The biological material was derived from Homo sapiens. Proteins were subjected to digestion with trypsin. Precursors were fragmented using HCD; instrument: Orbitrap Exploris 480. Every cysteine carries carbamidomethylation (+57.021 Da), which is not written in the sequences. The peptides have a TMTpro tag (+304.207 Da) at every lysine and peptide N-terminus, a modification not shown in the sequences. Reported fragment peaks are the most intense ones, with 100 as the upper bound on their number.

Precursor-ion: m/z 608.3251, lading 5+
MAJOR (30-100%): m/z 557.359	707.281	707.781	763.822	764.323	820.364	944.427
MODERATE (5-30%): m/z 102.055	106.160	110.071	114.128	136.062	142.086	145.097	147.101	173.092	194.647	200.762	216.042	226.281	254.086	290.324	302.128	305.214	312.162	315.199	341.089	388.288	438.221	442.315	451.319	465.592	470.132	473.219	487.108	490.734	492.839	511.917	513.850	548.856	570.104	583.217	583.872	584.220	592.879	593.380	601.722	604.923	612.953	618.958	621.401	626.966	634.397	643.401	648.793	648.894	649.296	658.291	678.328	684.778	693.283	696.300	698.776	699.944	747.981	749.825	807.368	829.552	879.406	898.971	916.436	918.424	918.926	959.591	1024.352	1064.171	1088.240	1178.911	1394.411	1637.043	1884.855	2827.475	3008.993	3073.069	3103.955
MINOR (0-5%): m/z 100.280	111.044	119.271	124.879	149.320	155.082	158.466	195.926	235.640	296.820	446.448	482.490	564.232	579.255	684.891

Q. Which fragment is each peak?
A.
* 451.32 = y1 +K
* 442.32 = y2^2 +K
* 492.84 = y3^2 +T
* 557.36 = y4^2 +E
* 592.88 = y5^2 +A
* 643.40 = y6^2 +T
* 699.94 = y7^2 +L
* 678.33 = b3 +EED
* 807.37 = b4 +E
* 944.43 = b5 +H
* 707.28 = b8^2 +PY[Phospho]E
* 763.82 = b9^2 +L
* 820.36 = b10^2 +L
* 583.87 = y5-H2O^2
* 634.40 = y6-H2O^2
* 918.42 = b12-H2O^2
* 916.44 = a5
* 604.92 = precursor-NH3^5
* 470.13 = int PY[Phospho]E
* 583.22 = int PY[Phospho]EL
* 696.30 = int PY[Phospho]ELL
* 102.06 = imm(E)
* 110.07 = imm(H)
* 216.04 = imm(Y(ph))
* 305.21 = whole tag
* 593.38 = y5^2+i
* 707.78 = b8^2+i
* 764.32 = b9^2+i
* 918.93 = b12-H2O^2+i

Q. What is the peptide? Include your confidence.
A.
#1 EEDEHPY[Phospho]ELLLTAETKK [very strong, 99%]

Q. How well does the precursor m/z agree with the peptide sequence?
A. The calculated value is m/z 608.3248, and the resulting error is +0.4 ppm.

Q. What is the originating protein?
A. Ankyrin repeat and SAM domain-containing protein 1A (ANKS1A, Q92625), residues 449 to 465.